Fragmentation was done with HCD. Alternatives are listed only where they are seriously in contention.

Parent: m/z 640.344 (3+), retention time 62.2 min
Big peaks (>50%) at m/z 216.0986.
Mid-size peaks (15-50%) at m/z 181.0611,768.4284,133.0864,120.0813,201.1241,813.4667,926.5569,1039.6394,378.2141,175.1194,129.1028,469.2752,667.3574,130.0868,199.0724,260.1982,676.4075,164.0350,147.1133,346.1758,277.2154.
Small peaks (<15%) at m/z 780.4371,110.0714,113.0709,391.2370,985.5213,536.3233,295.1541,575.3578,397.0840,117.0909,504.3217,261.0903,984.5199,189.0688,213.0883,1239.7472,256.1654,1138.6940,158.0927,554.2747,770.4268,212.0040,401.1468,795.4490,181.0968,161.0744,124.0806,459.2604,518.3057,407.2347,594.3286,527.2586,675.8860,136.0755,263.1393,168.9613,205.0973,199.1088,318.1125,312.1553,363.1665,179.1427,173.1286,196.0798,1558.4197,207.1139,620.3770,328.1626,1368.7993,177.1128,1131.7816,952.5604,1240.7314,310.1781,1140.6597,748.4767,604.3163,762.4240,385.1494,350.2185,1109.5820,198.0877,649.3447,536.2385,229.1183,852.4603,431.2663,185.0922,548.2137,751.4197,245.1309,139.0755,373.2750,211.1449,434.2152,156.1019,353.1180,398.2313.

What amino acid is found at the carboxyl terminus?
K, that is, lysine.

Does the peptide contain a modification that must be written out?
No, there is none to report.

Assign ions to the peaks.
147.11 y1 | 260.20 y2 | 391.24 y3 | 504.32 y4 | 575.36 y5 | 676.41 y6 | 813.47 y7 | 407.23 y7²⁺ | 926.56 y8 | 1039.64 y9 | 1138.69 y10 | 1239.75 y11 | 620.38 y11²⁺ | 1368.80 y12 | 852.46 y15²⁺ | 216.10 b2 | 363.17 b3 | 129.10 y1-H2O | 130.09 y1-NH3 | 795.45 y7-H2O | 398.23 y7-H2O²⁺ | 675.89 y12-H2O²⁺ | 770.43 y14-NH3²⁺ | 198.09 b2-H2O | 199.07 b2-NH3 | 318.11 GME internal | 110.07 immonium H | 120.08 immonium F

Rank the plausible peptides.
1. SQFGMETVILHTALMLK | 99%

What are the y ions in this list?
y1, y2, y3, y4, y5, y6, y7, y8, y9, y10, y11, y12 and y15.

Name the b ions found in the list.
b2 and b3.